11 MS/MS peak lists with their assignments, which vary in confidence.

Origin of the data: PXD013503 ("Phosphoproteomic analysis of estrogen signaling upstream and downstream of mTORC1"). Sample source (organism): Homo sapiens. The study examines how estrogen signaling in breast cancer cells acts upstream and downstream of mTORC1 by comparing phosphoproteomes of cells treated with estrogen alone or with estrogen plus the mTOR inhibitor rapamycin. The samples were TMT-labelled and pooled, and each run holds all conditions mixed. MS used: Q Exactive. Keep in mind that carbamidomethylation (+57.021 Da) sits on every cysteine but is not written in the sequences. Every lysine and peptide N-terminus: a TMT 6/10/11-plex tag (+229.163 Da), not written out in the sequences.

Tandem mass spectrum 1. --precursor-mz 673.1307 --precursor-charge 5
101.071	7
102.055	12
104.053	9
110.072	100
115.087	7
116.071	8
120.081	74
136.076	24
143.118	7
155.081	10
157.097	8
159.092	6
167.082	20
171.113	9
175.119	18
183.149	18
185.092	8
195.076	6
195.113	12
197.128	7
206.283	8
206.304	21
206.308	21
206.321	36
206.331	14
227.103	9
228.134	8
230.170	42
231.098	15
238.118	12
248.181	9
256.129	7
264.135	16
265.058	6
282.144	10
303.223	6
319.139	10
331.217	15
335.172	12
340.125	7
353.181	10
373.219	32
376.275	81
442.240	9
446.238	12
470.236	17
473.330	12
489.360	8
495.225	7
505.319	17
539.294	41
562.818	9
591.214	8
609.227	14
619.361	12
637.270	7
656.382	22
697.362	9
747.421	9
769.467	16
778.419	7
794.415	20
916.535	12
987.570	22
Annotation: no ion series assigned
Proposed peptide: unassigned

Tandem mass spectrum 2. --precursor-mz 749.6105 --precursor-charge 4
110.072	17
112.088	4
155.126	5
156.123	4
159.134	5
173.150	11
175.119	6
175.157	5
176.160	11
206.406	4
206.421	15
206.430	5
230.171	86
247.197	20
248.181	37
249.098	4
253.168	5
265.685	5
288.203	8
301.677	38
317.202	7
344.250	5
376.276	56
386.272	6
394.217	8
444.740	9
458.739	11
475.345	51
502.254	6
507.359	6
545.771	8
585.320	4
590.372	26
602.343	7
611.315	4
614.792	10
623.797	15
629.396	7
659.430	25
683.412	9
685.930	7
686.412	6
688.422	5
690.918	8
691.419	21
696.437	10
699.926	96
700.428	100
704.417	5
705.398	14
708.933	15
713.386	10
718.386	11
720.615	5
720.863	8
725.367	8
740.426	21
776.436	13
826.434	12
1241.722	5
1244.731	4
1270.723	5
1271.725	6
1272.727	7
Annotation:
| m/z | ion |
|---|---|
| 110.072 | imm. H |
| 112.088 | imm. R-17 |
| 230.171 | tag ion |
| 301.677 | b3^2+ |
| 376.276 | y1 |
| 386.272 | b1 |
| 394.217 | b5^2+ |
| 458.739 | b6^2+ |
| 475.345 | y2 |
| 502.254 | b7^2+ |
| 545.771 | b8^2+ |
| 585.320 | b3-17 |
| 590.372 | y3 |
| 602.343 | b3 |
| 611.315 | internal PEIRD |
| 623.797 | b10-98^2+ |
| 705.398 | y4 |
| 713.386 | y10^2+ |
| 776.436 | y5 |
| 826.434 | y12^2+ |
Proposed peptide: RTDANESSSS(ph)PEIRDQHADDVK
Certainty: 90%
Alternatives: RTDANESSS(ph)SPEIRDQHADDVK (5%)
The peaks do not settle the modification site.
Elemental formula: C113[13C]8H198N35[15N]2O49P | Bonds covered: 13 of 21 | Species: Homo sapiens | Order taken from the database: T2-D3, A4-N5, S9-S10, P11-E12, I13-H17

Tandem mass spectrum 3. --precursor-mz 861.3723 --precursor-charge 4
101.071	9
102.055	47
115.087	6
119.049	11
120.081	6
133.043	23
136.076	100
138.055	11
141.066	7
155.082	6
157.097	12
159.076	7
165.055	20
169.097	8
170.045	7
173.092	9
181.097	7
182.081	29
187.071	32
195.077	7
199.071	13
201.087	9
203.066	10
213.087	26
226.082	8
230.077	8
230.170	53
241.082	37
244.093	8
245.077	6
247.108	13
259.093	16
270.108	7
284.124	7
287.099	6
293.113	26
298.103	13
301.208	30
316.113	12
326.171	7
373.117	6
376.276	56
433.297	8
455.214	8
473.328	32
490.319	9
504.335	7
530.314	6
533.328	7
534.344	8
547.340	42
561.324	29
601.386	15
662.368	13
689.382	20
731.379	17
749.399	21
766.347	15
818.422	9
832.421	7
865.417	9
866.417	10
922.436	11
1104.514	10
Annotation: no ion series assigned
Proposed peptide: unidentified

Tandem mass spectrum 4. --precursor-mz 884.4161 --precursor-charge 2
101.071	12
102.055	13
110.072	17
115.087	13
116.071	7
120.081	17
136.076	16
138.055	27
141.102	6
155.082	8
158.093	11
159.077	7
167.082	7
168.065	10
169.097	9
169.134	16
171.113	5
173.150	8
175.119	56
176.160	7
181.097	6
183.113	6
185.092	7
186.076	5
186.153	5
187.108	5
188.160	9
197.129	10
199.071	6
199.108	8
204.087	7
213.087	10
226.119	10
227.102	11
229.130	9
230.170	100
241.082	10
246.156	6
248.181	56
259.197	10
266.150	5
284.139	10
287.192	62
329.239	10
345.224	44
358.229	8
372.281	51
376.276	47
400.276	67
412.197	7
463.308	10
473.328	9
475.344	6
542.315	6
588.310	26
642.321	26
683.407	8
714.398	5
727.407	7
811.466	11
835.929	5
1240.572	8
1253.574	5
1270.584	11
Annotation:
| m/z | ion |
|---|---|
| 101.071 | imm. Q |
| 158.093 | y1-17 |
| 175.119 | y1 |
| 229.130 | y2-17 |
| 230.170 | tag ion |
| 246.156 | y2 |
| 259.197 | a1 |
| 287.192 | b1 |
| 345.224 | y3 |
| 372.281 | a2 |
| 400.276 | b2 |
| 412.197 | internal PWQ |
| 588.310 | y5 |
| 683.407 | b4 |
| 811.466 | b5 |
| 1270.584 | y11-98 |
Proposed peptide: GLPWQS(ph)SDQDVAR
Certainty: 55%
Alternatives: GLPWQSS(ph)DQDVAR (45%)
The peaks do not settle the modification site.
Species: Homo sapiens

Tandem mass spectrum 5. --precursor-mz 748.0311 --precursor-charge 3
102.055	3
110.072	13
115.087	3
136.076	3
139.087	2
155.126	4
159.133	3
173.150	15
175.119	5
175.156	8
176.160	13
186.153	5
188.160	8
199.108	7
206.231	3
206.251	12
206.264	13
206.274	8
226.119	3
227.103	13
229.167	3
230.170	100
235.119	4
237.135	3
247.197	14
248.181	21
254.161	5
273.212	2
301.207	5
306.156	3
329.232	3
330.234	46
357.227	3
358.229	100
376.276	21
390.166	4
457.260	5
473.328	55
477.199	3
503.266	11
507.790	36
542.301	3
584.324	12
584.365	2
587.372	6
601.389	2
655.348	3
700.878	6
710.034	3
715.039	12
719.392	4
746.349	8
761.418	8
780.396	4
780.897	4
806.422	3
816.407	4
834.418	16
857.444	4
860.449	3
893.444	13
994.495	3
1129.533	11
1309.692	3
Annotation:
| m/z | ion |
|---|---|
| 102.055 | imm. E |
| 136.076 | imm. Y |
| 199.108 | internal PE-28 |
| 226.119 | internal QP |
| 227.103 | internal PE |
| 230.170 | tag ion |
| 254.161 | internal PR |
| 330.234 | a1 |
| 358.229 | b1 |
| 376.276 | y1 |
| 390.166 | internal PEY |
| 473.328 | y2 |
| 477.199 | internal PEYS |
| 507.790 | y6^2+ |
| 542.301 | y7-98^2+ |
| 584.324 | b3 |
| 584.365 | y3-17 |
| 601.389 | y3 |
| 655.348 | y9-98^2+ |
| 715.039 | precursor-98^3+ |
| 761.418 | y4 |
| 780.396 | y11-98^2+ |
| 780.897 | y11-98^2+ iso1 |
| 806.422 | a5 |
| 816.407 | b5-18 |
| 834.418 | b5 |
| 893.444 | y13-98^2+ |
| 1129.533 | b8-98 |
| 1309.692 | y9-98 |
Proposed peptide: QPEYSPES(ph)PRCQPK as its M+1 isotope
Certainty: 99%
Elemental formula: C88[13C]8H152N23[15N]2O32PS | Bonds covered: 8 of 13 | Species: Homo sapiens | Order taken from the database: P2-E3, Y4-S5, P6-S8, P9-R10

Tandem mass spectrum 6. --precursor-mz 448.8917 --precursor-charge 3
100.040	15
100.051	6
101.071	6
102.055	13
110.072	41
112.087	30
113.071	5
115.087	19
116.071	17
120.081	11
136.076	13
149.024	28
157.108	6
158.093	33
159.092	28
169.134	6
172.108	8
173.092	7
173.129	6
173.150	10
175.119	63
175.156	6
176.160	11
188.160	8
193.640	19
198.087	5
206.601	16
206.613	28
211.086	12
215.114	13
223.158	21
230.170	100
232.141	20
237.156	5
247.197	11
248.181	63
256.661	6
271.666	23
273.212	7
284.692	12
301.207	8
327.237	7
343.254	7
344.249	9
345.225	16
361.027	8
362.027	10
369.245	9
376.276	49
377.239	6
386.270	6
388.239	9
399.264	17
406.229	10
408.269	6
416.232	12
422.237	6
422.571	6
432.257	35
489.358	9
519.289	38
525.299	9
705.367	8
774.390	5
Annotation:
| m/z | ion |
|---|---|
| 112.087 | imm. R-17 |
| 157.108 | y1-18 |
| 158.093 | y1-17 |
| 159.092 | imm. W |
| 175.119 | y1 |
| 193.640 | b1^2+ |
| 215.114 | y2-17 |
| 230.170 | tag ion |
| 232.141 | y2 |
| 237.156 | b2^2+ |
| 271.666 | b3-98^2+ |
| 345.225 | y3 |
| 386.270 | b1 |
| 416.232 | precursor-98^3+ |
| 432.257 | y4 |
| 519.289 | y5 |
| 705.367 | y6 |
| 774.390 | y7-98 |
Proposed peptide: RSS(ph)WSSLGR
Certainty: 85%
Alternatives: RS(ph)SWSSLGR (10%)
The peaks do not settle the modification site.
Elemental formula: C51[13C]4H91N17[15N]O19P | Bonds covered: 8 of 8 | Species: Homo sapiens | Order taken from the database: none

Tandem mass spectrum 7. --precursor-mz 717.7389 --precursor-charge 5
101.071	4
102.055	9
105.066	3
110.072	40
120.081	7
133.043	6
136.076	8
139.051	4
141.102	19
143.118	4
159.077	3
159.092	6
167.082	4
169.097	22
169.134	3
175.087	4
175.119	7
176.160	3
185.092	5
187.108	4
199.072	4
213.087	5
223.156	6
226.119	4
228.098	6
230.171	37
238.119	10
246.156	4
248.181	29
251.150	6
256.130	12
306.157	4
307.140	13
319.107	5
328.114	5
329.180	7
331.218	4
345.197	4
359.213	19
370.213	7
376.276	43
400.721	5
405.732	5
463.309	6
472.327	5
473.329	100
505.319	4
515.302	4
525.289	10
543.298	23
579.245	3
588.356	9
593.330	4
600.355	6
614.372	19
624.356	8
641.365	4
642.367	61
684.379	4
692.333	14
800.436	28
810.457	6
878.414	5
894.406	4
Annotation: no ion series assigned
Proposed peptide: no peptide assigned

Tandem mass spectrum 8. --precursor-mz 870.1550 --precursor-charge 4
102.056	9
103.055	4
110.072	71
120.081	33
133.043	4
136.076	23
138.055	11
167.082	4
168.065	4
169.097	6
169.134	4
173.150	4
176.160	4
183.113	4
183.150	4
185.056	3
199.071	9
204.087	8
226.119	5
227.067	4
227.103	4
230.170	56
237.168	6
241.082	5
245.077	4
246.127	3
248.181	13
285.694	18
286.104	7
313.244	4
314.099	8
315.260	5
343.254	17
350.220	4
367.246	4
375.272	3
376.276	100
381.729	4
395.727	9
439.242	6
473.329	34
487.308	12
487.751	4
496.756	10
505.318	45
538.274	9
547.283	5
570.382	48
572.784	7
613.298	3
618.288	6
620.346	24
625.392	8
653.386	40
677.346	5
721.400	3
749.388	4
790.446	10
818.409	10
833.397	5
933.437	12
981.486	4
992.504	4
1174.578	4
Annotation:
| m/z | ion |
|---|---|
| 102.056 | imm. E |
| 110.072 | imm. H |
| 120.081 | imm. F |
| 133.043 | imm. C(cam) |
| 136.076 | imm. Y |
| 227.067 | internal ED-18 |
| 227.103 | internal PQ(deam) |
| 230.170 | tag ion |
| 245.077 | internal ED |
| 315.260 | a1 |
| 343.254 | b1 |
| 367.246 | internal PLR |
| 376.276 | y1 |
| 395.727 | b4^2+ |
| 439.242 | b5^2+ |
| 487.308 | y2-18 |
| 487.751 | b6-18^2+ |
| 496.756 | b6^2+ |
| 505.318 | y2 |
| 538.274 | b7-18^2+ |
| 547.283 | b7^2+ |
| 618.288 | b8-18^2+ |
| 620.346 | y3 |
| 625.392 | a3 |
| 653.386 | b3 |
| 749.388 | y4 |
| 790.446 | b4 |
| 818.409 | y5-98 |
| 933.437 | y6-98 |
| 992.504 | b6 |
Proposed peptide: LYFHSDTCLPLRPQ(deam)EMEVDS(ph)EDEK
Certainty: 80%
Alternatives: LYFHSDTCLPLRPQEMEVDS(ph)EDEK as its M+1 isotope (10%)
Either deamidation, or the instrument picked a heavier isotope.
Species: Homo sapiens

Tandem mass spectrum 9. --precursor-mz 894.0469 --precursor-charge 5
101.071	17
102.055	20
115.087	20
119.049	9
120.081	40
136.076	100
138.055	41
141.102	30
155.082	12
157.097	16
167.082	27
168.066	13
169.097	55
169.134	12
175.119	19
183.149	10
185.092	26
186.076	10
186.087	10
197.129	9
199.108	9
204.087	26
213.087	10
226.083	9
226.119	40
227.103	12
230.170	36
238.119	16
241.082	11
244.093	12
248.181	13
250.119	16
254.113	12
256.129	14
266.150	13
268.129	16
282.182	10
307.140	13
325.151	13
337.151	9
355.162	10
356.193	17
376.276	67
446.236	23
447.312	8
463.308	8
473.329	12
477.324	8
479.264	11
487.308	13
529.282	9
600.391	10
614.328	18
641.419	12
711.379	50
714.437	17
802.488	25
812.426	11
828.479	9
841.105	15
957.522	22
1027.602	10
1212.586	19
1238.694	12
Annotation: no ion series assigned
Proposed peptide: no confident match

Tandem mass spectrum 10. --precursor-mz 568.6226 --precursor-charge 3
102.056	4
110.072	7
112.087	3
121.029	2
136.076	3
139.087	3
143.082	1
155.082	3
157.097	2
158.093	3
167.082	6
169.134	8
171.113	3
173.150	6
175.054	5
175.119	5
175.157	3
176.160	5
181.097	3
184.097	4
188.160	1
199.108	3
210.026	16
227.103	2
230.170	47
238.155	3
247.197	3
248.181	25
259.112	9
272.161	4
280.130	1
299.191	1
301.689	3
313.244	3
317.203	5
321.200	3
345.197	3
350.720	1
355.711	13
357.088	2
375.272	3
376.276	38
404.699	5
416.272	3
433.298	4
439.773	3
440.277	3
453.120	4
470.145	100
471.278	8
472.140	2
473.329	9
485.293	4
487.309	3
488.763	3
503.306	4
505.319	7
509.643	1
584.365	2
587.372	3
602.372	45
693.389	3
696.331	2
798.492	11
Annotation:
| m/z | ion |
|---|---|
| 102.056 | imm. E |
| 112.087 | imm. R-17 |
| 230.170 | tag ion |
| 301.689 | y3^2+ |
| 317.203 | b1 |
| 321.200 | b4-98^2+ |
| 376.276 | y1 |
| 404.699 | b5-98^2+ |
| 416.272 | b2 |
| 485.293 | b3-98 |
| 487.309 | y2-18 |
| 505.319 | y2 |
| 584.365 | y3-18 |
| 602.372 | y3 |
| 798.492 | y5 |
Proposed peptide: SVS(ph)RS(ph)PVPEK
Certainty: 98%
Elemental formula: C62[13C]8H122N16[15N]2O26P2 | Bonds covered: 6 of 9 | Species: Homo sapiens | Order taken from the database: S3-S5, P6-V7

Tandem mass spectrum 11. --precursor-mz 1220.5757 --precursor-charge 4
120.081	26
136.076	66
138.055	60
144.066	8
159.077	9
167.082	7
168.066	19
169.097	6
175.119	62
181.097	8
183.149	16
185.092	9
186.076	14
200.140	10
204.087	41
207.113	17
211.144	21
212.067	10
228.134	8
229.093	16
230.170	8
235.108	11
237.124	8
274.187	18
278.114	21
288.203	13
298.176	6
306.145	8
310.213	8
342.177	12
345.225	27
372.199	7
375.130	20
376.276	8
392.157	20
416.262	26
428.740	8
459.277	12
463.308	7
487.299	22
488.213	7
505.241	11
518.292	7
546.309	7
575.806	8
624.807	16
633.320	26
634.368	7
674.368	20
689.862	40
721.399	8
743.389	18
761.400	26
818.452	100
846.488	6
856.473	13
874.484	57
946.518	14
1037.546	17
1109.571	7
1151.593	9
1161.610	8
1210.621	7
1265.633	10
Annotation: no ion series assigned
Proposed peptide: unidentified